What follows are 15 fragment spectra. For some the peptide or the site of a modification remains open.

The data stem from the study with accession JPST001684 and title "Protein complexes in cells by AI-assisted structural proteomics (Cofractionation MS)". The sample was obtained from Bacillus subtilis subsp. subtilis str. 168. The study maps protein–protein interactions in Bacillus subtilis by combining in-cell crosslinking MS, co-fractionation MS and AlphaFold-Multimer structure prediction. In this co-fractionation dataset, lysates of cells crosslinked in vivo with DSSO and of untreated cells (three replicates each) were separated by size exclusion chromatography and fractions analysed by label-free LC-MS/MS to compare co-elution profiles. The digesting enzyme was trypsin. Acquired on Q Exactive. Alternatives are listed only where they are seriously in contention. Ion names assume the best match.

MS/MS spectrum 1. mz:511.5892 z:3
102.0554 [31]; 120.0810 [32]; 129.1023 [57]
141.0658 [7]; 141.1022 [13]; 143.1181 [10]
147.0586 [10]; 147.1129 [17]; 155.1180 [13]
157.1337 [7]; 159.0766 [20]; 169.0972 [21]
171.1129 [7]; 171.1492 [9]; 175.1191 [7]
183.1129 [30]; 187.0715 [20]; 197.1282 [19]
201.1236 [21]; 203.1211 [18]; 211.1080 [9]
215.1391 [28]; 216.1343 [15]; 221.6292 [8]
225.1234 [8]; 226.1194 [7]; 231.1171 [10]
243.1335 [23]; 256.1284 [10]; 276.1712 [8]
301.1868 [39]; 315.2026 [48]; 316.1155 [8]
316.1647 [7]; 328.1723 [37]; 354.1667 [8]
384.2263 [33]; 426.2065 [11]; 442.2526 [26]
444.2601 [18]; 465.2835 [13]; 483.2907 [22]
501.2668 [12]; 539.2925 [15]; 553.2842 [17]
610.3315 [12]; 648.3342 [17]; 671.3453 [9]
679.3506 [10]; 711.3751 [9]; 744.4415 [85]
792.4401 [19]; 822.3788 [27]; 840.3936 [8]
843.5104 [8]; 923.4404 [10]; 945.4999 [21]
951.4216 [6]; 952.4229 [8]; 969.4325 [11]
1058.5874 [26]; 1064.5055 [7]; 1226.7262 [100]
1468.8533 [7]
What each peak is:
129.10 → y1-H2O
315.20 → y3
120.08 → imm F
822.38 → y7
201.12 → y2-NH3
648.33 → y6
147.11 → y1
539.29 → b5
610.33 → b6
501.27 → y5
426.21 → b4
711.38 → b7
Peptide: RPGDIATC[+71.0371]FADPAK
Estimated confidence: 0.90
Taxon: Bacillus subtilis

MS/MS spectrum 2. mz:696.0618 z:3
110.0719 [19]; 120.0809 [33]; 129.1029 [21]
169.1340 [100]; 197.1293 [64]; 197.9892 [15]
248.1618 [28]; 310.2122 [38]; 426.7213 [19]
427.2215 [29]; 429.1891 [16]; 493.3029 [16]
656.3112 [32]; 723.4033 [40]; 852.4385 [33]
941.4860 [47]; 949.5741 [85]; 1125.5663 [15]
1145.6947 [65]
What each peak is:
169.13 → PV-CO internal
949.57 → y8
1145.69 → y10
197.13 → PV internal
941.49 → b8
723.40 → y6
310.21 → PVL internal
852.44 → b7-H2O
120.08 → imm F
656.31 → b5
248.16 → y2
129.10 → y1-H2O
426.72 → b7-H2O++
110.07 → imm H
429.19 → b3
Peptide: HYQLNLTAPVLLSQLFTK
Estimated confidence: 0.90
Taxon: Bacillus subtilis | Residues the ladder does not order: H1-Q3, L4-N5, L6-A8, P9-V10, S13-F16, T17-K18

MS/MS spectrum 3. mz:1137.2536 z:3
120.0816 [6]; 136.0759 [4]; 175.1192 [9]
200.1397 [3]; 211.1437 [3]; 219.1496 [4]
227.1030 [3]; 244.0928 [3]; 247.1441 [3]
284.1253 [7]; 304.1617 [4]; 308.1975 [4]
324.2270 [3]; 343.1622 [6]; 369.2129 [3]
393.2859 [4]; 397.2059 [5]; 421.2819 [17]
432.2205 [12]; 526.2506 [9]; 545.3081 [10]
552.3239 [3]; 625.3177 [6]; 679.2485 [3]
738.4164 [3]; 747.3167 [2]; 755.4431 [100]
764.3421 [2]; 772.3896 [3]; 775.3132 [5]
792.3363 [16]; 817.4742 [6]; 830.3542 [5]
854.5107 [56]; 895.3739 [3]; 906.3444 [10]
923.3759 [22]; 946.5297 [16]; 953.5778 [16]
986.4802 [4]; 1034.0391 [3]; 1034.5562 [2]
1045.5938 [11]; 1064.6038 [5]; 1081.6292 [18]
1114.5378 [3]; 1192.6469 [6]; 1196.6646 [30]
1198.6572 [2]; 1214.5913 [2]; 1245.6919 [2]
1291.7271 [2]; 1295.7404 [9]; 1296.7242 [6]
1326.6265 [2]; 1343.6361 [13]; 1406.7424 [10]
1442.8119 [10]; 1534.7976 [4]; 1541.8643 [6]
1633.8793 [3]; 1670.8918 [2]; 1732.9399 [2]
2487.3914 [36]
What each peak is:
755.44 → y6
854.51 → y7
2487.39 → y22
1196.66 → y10
923.38 → b8
1081.63 → y9
421.28 → PPLL internal
953.58 → y8
792.34 → b7
1343.64 → b12
432.22 → y3
545.31 → y4
906.34 → b8-NH3
1442.81 → y12
175.12 → y1
1295.74 → y11
526.25 → PEGIE internal
284.13 → PEG internal
120.08 → imm F
1541.86 → y13
625.32 → PEGIEV internal
343.16 → VDQ internal
397.21 → LPEG internal
1064.60 → y9-NH3
775.31 → b7-NH3
308.20 → PPL internal
304.16 → y2
219.15 → VF-CO internal
738.42 → y6-NH3
324.23 → PLL internal
211.14 → PL internal
679.25 → b6
247.14 → VF internal
244.09 → DQ internal
227.10 → PE internal
1326.63 → b12-NH3
764.34 → a7
Peptide: AC[+71.0371]DGFNIMPPLLPEGIEVFVDQVVPILQER
Estimated confidence: 0.90
Taxon: Bacillus subtilis

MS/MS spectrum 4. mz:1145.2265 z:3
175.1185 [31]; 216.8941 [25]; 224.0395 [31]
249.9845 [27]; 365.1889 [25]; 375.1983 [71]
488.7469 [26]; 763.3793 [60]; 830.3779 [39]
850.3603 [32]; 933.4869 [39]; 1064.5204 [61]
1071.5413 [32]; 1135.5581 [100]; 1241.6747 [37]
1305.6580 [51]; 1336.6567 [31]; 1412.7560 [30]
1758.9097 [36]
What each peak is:
1135.56 → y11
375.20 → y3
1064.52 → y10
763.38 → y7
1305.66 → y13
933.49 → y9
175.12 → y1
Peptide: TPGHPEFGHTAGVDATTGPLGQGIAMAVGM[Oxidation]AIAER
Estimated confidence: 0.60

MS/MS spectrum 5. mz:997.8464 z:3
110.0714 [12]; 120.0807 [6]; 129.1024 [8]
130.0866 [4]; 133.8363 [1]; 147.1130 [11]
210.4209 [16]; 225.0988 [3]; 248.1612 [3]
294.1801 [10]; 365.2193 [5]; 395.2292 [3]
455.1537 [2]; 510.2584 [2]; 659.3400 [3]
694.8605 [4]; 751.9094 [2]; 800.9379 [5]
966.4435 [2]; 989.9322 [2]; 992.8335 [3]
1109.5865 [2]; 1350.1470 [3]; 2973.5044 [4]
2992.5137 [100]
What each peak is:
110.07 → imm H
147.11 → y1
294.18 → y2
129.10 → y1-H2O
120.08 → imm F
800.94 → b15++
365.22 → y3
694.86 → b13++
130.09 → y1-NH3
659.34 → b12++
1109.59 → b10
Peptide: RFNIPVSGTHAHALVQAYRDEYTAFK
Estimated confidence: 0.90
Taxon: Bacillus subtilis | Residues the ladder does not order: R1-H10, A11-H12, L14-V15, Q16-T23

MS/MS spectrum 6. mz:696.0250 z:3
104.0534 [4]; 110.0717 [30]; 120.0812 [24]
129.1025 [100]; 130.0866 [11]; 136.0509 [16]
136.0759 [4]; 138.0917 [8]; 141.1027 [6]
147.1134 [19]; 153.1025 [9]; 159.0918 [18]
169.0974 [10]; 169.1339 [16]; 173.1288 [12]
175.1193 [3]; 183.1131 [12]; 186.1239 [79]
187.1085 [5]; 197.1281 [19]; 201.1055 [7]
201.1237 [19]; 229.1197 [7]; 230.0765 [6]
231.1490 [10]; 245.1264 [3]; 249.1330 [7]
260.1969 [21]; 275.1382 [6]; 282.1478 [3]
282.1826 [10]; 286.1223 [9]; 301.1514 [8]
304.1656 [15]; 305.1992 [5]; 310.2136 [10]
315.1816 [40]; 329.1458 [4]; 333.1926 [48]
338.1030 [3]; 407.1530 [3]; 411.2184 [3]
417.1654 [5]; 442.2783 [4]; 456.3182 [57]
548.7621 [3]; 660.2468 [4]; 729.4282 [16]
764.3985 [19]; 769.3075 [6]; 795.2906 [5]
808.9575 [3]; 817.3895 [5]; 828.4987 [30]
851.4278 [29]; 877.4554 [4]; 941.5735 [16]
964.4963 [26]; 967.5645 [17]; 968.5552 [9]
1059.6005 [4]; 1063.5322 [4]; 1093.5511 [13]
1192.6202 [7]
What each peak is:
129.10 → y1-H2O
186.12 → b2
456.32 → y4
333.19 → b3
315.18 → b3-H2O
828.50 → y7
110.07 → imm H
120.08 → imm F
260.20 → y2
197.13 → PV internal
147.11 → y1
159.09 → imm W
729.43 → y6
169.13 → PV-CO internal
130.09 → y1-NH3
169.10 → b2-NH3
310.21 → PVI internal
286.12 → PMG internal
187.11 → VS internal
305.20 → a3
104.05 → imm M
245.13 → FP internal
Peptide: GKFPMGM[Oxidation]GGEHLVSWPVIK
Estimated confidence: 0.55
Also possible: GKFPM[Oxidation]GMGGEHLVSWPVIK, probability 0.35
The site of the modification is ambiguous.
Taxon: Bacillus subtilis

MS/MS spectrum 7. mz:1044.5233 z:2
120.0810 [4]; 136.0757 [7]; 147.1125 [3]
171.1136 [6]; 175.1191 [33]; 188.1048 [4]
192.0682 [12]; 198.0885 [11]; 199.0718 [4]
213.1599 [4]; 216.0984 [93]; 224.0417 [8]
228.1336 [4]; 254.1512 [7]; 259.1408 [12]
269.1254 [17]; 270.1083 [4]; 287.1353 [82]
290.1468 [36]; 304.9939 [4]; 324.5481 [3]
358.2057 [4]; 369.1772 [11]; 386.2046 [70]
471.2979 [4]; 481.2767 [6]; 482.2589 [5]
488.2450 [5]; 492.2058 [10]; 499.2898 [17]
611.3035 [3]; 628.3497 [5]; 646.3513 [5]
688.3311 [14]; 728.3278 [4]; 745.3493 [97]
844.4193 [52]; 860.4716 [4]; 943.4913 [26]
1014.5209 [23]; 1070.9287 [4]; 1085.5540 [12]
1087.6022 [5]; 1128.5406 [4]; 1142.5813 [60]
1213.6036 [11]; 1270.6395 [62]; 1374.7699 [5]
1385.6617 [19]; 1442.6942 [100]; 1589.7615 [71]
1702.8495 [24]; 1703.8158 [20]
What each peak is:
1442.69 → y16
745.35 → y7
216.10 → b2
287.14 → b3
1589.76 → y17
386.20 → b4
1270.64 → y14
1142.58 → y12
844.42 → y8
290.15 → y2
175.12 → y1
943.49 → y9
1702.85 → y18
1014.52 → y10
1385.66 → y15
499.29 → b5
269.13 → b3-H2O
688.33 → y6
259.14 → a3
1085.55 → y11
198.09 → b2-H2O
369.18 → b4-NH3
492.21 → y4
254.15 → VGP internal
171.11 → AV internal
481.28 → b5-H2O
646.35 → b6
482.26 → b5-NH3
628.35 → b6-H2O
1128.54 → b13-NH3
728.33 → y7-NH3
270.11 → b3-NH3
188.10 → a2
199.07 → b2-NH3
213.16 → VL internal
120.08 → imm F
Peptide: NTAVLFGDGAGAAVVGPVSDDR
Estimated confidence: 0.99
Taxon: Bacillus subtilis | Residues the ladder does not order: N1-T2, G9-A10, P17-V18, S19-D20

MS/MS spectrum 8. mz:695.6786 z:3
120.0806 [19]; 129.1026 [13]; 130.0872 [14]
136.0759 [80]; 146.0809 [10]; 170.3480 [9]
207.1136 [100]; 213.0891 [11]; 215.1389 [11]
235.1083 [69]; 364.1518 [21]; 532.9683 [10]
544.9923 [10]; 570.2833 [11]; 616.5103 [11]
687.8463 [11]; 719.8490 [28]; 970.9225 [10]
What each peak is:
207.11 → a2
136.08 → imm Y
235.11 → b2
719.85 → y11++
364.15 → b3
130.09 → y1-NH3
129.10 → y1-H2O
687.85 → y11-CH4SO++
213.09 → PD internal
Peptide: AYEIGLPDEELRLEYM[Oxidation]K
Estimated confidence: 0.60

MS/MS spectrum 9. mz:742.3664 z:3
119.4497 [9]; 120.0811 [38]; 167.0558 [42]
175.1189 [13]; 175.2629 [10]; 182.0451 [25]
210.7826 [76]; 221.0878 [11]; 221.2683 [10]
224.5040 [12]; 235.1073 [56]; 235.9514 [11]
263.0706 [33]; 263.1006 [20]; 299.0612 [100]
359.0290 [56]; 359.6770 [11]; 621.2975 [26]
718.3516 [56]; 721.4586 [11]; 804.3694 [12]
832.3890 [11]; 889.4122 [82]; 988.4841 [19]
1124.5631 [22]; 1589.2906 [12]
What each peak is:
889.41 → y8
718.35 → y6
235.11 → a2
120.08 → imm F
621.30 → y5
263.10 → b2
988.48 → y9
175.12 → y1
832.39 → y7
359.68 → y6++
Peptide: DFTTNLEFGVIVGNPPYGER
Estimated confidence: 0.90
Taxon: Bacillus subtilis | Residues the ladder does not order: D1-F2, T3-I11, P16-E19

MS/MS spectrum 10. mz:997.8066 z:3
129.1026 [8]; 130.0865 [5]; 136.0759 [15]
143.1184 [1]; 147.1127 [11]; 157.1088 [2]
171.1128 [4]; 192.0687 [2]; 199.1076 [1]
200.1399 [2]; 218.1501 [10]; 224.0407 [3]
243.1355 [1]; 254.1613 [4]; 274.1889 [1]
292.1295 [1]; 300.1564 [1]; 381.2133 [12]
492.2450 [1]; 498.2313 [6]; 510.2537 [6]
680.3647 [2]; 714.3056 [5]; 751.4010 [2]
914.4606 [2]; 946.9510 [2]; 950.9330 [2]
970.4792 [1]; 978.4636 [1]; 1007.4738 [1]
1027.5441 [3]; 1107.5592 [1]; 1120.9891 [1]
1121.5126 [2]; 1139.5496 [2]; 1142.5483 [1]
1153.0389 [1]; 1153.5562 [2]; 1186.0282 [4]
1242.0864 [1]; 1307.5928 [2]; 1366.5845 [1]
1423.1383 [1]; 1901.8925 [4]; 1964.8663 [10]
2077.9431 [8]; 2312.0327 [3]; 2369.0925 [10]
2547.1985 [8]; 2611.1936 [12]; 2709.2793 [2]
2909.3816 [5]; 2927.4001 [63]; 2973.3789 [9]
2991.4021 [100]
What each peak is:
2991.40 → p
136.08 → imm Y
2611.19 → b22
381.21 → y3
147.11 → y1
1964.87 → b16
218.15 → y2
2369.09 → b20
2077.94 → b17
2547.20 → b22-CH4SO
129.10 → y1-H2O
510.25 → y4
498.23 → b4
130.09 → y1-NH3
714.31 → b6
1901.89 → y16-NH3
254.16 → b2
1027.54 → y9
2312.03 → b19
1139.55 → y19++
751.40 → y7
914.46 → y8
680.36 → y6
200.14 → y2-H2O
1423.14 → b24++
292.13 → YAG internal
300.16 → GIE internal
1107.56 → y19-CH4SO++
492.25 → y4-H2O
Peptide: RPEDTDM[Oxidation]VIFRENTEDIYAGIEYAK
Estimated confidence: 0.99
Taxon: Bacillus subtilis | Residues the ladder does not order: R1-P2, E3-D4, T5-D6, M7-D16

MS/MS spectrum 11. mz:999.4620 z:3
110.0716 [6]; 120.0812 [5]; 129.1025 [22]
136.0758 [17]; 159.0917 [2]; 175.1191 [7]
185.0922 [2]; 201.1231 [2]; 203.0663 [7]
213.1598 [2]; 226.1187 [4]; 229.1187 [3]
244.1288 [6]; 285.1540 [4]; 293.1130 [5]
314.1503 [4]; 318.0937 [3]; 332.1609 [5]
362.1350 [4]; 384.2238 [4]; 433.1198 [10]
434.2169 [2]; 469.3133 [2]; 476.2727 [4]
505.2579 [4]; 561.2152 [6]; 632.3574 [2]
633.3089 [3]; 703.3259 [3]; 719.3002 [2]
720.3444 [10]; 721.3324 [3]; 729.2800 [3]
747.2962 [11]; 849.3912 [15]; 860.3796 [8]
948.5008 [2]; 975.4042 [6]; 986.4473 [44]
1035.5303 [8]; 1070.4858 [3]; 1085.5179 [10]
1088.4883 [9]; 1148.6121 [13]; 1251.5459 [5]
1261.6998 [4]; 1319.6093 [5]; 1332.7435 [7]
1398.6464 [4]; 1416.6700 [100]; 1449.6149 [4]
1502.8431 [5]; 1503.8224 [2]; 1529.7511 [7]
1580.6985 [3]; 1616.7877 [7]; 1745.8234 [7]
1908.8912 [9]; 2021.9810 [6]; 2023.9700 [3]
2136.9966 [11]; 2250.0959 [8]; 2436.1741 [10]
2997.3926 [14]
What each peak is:
1416.67 → y12
986.45 → y8
136.08 → imm Y
849.39 → y7
747.30 → b6
2137.00 → y18
2436.17 → y20
720.34 → y6
1085.52 → y9
433.12 → b4
1908.89 → y16
1088.49 → b9
860.38 → b7
2250.10 → y19
1745.82 → y15
1616.79 → y14
203.07 → b2
1529.75 → y13
175.12 → y1
110.07 → imm H
561.22 → b5
2021.98 → y17
975.40 → b8
244.13 → DK internal
1319.61 → y11
332.16 → PSF internal
120.08 → imm F
1251.55 → b10
293.11 → YE internal
505.26 → y4
1449.61 → b12-H2O
1398.65 → y12-H2O
314.15 → PSF-H2O internal
703.33 → y6-NH3
318.09 → b3
633.31 → y5
1580.70 → b13
729.28 → b6-H2O
1070.49 → b9-H2O
229.12 → LD internal
201.12 → SL internal
434.22 → y3
159.09 → imm W
719.30 → a6
185.09 → PS internal
Peptide: SDDDKWLDLYESLPSFVHESQAMQR
Estimated confidence: 0.99
Taxon: Bacillus subtilis | Residues the ladder does not order: S1-D2, S15-F16, M23-Q24

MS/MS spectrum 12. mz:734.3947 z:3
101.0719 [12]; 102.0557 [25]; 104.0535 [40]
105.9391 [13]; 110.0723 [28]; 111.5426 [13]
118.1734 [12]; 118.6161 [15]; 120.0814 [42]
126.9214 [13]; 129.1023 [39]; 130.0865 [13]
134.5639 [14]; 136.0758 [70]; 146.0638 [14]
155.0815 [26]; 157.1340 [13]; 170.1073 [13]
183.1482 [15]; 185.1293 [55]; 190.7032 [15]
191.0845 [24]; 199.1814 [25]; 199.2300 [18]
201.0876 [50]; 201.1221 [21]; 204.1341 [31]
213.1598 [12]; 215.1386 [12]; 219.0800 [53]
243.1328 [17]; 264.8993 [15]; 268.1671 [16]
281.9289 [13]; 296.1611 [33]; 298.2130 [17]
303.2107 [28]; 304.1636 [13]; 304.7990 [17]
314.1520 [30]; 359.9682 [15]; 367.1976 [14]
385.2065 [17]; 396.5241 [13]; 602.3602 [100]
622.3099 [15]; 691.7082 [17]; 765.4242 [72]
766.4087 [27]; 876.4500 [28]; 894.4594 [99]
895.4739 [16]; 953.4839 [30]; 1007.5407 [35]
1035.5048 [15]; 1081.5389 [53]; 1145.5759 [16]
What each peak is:
602.36 → y5
894.46 → y7
765.42 → y6
136.08 → imm Y
1081.54 → b9
219.08 → b2
104.05 → imm M
129.10 → y1-H2O
1007.54 → y8
314.15 → b3-H2O
953.48 → b8
876.45 → y7-H2O
110.07 → imm H
303.21 → y2
102.06 → imm E
191.08 → a2
201.12 → SI internal
243.13 → IE internal
304.16 → a3
130.09 → y1-NH3
101.07 → imm Q
215.14 → IE-CO internal
Peptide: MSIIEHLEQLLEYGLERK
Estimated confidence: 0.90
Taxon: Bacillus subtilis | Residues the ladder does not order: M1-S2, I3-E8, G14-E16, R17-K18

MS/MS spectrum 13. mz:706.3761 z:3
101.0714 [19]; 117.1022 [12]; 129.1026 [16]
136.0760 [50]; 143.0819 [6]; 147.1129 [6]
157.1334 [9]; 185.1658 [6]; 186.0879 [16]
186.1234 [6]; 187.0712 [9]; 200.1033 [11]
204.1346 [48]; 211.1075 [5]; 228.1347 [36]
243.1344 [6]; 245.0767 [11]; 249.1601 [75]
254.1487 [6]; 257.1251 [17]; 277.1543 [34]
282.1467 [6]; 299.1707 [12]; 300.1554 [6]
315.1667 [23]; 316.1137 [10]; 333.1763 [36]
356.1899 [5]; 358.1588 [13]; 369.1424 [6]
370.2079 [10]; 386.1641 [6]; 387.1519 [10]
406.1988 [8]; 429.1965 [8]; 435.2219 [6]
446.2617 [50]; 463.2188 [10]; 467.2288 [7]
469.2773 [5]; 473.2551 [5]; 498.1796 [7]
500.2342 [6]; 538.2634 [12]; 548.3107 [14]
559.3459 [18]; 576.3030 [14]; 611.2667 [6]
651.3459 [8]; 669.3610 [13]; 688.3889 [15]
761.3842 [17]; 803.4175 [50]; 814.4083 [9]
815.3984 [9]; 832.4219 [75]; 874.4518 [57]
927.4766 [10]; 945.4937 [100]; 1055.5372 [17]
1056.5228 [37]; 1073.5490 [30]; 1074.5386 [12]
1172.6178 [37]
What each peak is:
832.42 → b8
249.16 → a2
874.45 → y8
803.42 → y7
446.26 → y4
136.08 → imm Y
204.13 → y2
1056.52 → y10-NH3
228.13 → VQ internal
333.18 → y3
277.15 → b2
1073.55 → y10
315.17 → y3-H2O
101.07 → imm Q
559.35 → y5
761.38 → b7
1055.54 → y10-H2O
257.13 → GQA internal
129.10 → y1-H2O
186.09 → GQ internal
688.39 → y6
576.30 → b5
548.31 → a5
358.16 → DEI internal
299.17 → IGQ internal
200.10 → QA internal
245.08 → DE internal
387.15 → AADE internal
370.21 → IGQA internal
316.11 → ADE internal
463.22 → b4
187.07 → EG internal
815.40 → b8-NH3
814.41 → b8-H2O
406.20 → b3
429.20 → ADEI internal
300.16 → EGI internal
243.13 → EI internal
186.12 → y2-H2O
147.11 → y1
435.22 → a4
143.08 → AA internal
282.15 → EGI-H2O internal
Peptide: LYEGIGQAIVQAADEILEGK
Estimated confidence: 0.99
Taxon: Bacillus subtilis | Residues the ladder does not order: L1-Y2, G6-Q7, I9-V10, Q11-A12

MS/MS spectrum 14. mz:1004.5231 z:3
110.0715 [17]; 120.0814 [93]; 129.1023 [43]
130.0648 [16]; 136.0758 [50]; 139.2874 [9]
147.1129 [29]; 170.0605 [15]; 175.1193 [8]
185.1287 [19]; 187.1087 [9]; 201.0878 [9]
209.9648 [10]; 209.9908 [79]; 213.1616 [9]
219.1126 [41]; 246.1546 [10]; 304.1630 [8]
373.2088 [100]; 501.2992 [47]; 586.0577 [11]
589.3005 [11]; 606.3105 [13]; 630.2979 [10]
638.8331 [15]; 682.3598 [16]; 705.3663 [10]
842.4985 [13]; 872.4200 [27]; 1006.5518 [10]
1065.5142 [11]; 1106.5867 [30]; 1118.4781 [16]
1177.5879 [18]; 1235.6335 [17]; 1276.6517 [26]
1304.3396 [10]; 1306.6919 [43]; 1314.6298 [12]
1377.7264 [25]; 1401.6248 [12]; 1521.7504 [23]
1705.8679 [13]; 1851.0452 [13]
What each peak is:
373.21 → y3
120.08 → imm F
136.08 → imm Y
501.30 → y4
1306.69 → y11
129.10 → y1-H2O
219.11 → b2
147.11 → y1
1276.65 → b12
1377.73 → y12
1521.75 → b15
185.13 → AI internal
1177.59 → b11
1235.63 → y10
638.83 → b12++
842.50 → y7
1705.87 → b17
589.30 → b11++
187.11 → y3++
201.09 → AE internal
Peptide: FAIESSDRVTAVSSALAAETYDLIKPEK
Estimated confidence: 0.90
Taxon: Bacillus subtilis | Residues the ladder does not order: F1-A2, I3-A11, S13-A15, E19-Y21, D22-I24, P26-E27

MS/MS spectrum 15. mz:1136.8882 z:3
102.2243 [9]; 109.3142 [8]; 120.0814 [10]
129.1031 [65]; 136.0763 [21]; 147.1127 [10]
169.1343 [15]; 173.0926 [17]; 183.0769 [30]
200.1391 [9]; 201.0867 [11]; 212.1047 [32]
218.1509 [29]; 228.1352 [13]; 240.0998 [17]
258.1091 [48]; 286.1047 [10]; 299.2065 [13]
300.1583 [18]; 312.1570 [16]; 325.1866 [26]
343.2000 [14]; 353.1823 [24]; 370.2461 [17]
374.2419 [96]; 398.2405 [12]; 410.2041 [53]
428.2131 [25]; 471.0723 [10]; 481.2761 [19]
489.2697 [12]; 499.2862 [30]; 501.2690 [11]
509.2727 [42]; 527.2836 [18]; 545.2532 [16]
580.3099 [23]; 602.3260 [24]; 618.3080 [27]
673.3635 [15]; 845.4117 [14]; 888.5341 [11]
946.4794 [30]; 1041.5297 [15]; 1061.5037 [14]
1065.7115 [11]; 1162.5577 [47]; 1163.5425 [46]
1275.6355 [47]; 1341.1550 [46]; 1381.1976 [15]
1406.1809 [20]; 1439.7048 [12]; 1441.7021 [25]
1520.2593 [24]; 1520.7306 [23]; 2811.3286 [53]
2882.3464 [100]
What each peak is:
2882.35 → y27
374.24 → y4
129.10 → y1-H2O
2811.33 → y26
410.20 → b5-H2O
258.11 → b3
1275.64 → y12
1162.56 → y11
509.27 → b6-H2O
499.29 → a6
183.08 → b2-H2O
946.48 → y9
218.15 → y2
618.31 → y6
428.21 → b5
1441.70 → y27++
353.18 → b4-H2O
580.31 → b7-H2O
136.08 → imm Y
1406.18 → y26++
527.28 → b6
173.09 → a2
240.10 → b3-H2O
1041.53 → y19++
1061.50 → y10
228.14 → NI internal
299.21 → y3-H2O
489.27 → y5
201.09 → b2
147.11 → y1
200.14 → y2-H2O
Peptide: EAGLGVAMGNAQDIVKETADYITDTNIEDGVAK
Estimated confidence: 0.90
Taxon: Bacillus subtilis | Residues the ladder does not order: E1-A2, L4-G5, M8-I14, V15-Y21, T25-I27, G30-V31